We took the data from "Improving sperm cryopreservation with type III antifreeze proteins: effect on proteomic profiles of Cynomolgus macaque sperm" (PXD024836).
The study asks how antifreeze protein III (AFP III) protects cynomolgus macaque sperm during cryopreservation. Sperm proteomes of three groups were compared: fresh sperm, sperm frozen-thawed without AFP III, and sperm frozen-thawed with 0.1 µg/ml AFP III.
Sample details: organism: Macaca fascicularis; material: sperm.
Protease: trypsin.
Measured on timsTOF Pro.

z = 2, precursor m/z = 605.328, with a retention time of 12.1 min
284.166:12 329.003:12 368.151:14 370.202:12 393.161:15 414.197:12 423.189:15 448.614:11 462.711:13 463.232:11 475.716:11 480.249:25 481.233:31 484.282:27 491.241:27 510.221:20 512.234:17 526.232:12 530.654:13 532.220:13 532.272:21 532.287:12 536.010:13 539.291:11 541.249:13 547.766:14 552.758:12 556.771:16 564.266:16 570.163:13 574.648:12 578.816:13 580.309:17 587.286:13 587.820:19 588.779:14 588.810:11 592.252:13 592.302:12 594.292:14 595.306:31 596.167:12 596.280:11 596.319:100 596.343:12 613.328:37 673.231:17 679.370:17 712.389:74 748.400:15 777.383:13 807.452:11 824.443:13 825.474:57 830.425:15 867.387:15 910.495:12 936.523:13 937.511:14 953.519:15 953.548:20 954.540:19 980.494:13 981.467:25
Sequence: QQQLVESLHK
Confidence: confident
Mods: none | Chemical formula: C52H88N16O17 | Calculated monoisotopic mass: 1208.6513 Da | Backbone bonds with an ion: 7 of 9 | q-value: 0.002 | Cleavage: one end was not made by the enzyme
Matched peaks:
* 284.166 = y2
* 368.151 = b3-NH3
* 480.249 = b4-H2O
* 481.233 = b4-NH3
* 484.282 = y4
* 532.287 = b9++
* 580.309 = b5-NH3
* 595.306 = y5-H2O
* 596.319 = precursor-H2O++
* 613.328 = y5
* 712.389 = y6
* 807.452 = y7-H2O
* 825.474 = y7
* 936.523 = y8-NH3
* 953.548 = y8